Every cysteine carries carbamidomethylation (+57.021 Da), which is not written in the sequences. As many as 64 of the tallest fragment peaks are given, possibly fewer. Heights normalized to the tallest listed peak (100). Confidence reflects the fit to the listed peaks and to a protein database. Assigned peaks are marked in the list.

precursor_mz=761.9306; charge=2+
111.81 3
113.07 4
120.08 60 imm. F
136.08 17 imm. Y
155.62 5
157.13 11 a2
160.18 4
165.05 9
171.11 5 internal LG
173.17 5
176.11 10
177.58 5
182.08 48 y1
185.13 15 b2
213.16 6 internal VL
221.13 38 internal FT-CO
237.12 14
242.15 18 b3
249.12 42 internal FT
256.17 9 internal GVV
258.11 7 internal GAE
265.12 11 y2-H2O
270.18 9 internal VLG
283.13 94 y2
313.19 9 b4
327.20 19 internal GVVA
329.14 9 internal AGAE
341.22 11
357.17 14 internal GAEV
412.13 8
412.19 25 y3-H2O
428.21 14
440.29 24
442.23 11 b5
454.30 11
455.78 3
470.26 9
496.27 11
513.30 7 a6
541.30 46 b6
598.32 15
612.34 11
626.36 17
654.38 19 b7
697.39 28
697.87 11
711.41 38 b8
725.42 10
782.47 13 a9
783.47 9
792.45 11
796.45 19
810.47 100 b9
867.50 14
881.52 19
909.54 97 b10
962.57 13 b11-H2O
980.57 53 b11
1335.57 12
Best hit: LAGAEVLGVVAIFTY [99%]
Theoretical neutral mass: 1521.8443 Da; Precursor error: +1.6 ppm; Matched intensity: 73%; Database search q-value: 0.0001; Protein: Orotate phosphoribosyltransferase (pyrE, A0A641AA95)

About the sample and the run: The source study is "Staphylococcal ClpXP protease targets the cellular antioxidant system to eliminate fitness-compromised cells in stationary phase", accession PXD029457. organism=Staphylococcus aureus. The proteins underwent trypsin digestion. Instrument | Orbitrap Fusion Lumos.